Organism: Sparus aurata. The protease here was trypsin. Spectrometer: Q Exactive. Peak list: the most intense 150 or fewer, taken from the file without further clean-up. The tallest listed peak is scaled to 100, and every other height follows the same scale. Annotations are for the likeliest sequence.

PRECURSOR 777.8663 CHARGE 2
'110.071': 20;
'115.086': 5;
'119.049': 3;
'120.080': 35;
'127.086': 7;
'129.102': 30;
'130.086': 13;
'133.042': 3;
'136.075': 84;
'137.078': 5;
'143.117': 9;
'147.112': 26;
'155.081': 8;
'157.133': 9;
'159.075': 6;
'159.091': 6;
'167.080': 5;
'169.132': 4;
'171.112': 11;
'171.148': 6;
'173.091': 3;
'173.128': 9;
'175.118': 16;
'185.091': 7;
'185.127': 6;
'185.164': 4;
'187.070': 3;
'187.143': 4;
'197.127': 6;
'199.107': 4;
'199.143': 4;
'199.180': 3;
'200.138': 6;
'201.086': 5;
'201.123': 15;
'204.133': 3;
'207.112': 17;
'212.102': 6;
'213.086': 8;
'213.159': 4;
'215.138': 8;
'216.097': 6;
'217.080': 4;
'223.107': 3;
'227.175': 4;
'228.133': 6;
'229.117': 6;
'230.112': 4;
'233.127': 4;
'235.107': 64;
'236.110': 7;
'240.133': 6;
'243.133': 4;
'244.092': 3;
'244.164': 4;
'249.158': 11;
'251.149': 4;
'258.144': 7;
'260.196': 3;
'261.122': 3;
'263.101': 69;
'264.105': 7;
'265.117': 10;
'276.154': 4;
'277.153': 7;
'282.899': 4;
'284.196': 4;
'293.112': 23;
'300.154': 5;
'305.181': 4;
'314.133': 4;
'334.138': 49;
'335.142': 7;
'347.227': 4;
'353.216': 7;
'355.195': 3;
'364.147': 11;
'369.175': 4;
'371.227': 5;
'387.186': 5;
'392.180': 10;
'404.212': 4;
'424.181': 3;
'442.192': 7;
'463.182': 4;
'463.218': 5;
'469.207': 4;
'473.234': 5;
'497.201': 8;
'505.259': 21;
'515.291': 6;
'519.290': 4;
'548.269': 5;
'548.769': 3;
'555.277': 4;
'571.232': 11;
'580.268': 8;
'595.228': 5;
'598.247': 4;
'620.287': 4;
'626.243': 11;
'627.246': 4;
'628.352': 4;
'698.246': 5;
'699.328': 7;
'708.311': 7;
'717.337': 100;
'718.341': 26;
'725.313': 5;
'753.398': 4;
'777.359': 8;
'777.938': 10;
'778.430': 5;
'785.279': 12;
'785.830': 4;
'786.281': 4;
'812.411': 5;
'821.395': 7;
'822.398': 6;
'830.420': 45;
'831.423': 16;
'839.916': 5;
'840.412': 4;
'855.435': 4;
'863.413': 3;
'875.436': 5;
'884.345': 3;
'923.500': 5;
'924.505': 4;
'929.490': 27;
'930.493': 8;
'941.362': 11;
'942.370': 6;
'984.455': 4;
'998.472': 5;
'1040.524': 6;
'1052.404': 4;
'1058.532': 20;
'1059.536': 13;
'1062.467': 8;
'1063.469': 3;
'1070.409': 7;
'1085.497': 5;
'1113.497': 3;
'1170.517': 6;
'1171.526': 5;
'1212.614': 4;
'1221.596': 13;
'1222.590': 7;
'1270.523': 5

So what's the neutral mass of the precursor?
The value is 1553.718 Da, the product of (m/z − 1.00728) and 2.

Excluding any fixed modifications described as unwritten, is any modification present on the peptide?
No, there is none to report.

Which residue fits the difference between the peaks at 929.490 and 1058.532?
Observed difference: 129.042. Matching residue: glutamate (E). Residue mass: 129.043.

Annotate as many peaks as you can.
| m/z | ion |
|---|---|
| 147.112 | y1 +K |
| 276.154 | y2 +E |
| 404.212 | y3 +Q |
| 505.259 | y4 +T |
| 620.287 | y5 +D |
| 717.337 | y6 +P |
| 830.420 | y7 +L |
| 929.490 | y8 +V |
| 1058.532 | y9 +E |
| 1221.596 | y10 +Y |
| 263.101 | b2 +DF |
| 334.138 | b3 +A |
| 497.201 | b4 +Y |
| 626.243 | b5 +E |
| 725.313 | b6 +V |
| 129.102 | y1-H2O |
| 130.086 | y1-NH3 |
| 258.144 | y2-H2O |
| 387.186 | y3-NH3 |
| 699.328 | y6-H2O |
| 812.411 | y7-H2O |
| 1040.524 | y9-H2O |
| 235.107 | a2 |
| 469.207 | a4 |
| 598.247 | a5 |
| 185.091 | int. PD-CO |
| 185.164 | int. VL-CO |
| 201.123 | int. EV-CO |
| 212.102 | int. TQ-H2O |
| 213.086 | int. PD |
| 213.159 | int. VL |
| 217.080 | int. DT |
| 229.117 | int. EV |
| 230.112 | int. TQ |
| 265.117 | int. YE-CO |
| 293.112 | int. YE |
| 314.133 | int. PDT |
| 364.147 | int. AYE |
| 392.180 | int. YEV |
| 442.192 | int. PDTQ |
| 463.218 | int. AYEV |
| 571.232 | int. PDTQE |
| 120.080 | imm. F |
| 136.075 | imm. Y |
| 137.078 | imm. Y isotope |
| 236.110 | a2 isotope |
| 264.105 | b2 isotope |
| 335.142 | b3 isotope |
| 627.246 | b5 isotope |
| 718.341 | y6 isotope |
| 831.423 | y7 isotope |
| 930.493 | y8 isotope |
| 1059.536 | y9 isotope |
| 1222.590 | y10 isotope |

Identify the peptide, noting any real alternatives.
- DFAYEVLPDTQEK 99%

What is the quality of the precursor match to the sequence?
Against the calculated m/z of 777.8698, the error is -4.4 ppm.

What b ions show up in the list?
b2, b3, b4, b5 and b6.

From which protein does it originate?
N-terminal kinase-like protein (SCYL1, A0A671WZ42), residues 12 to 24.

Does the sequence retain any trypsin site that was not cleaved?
None present.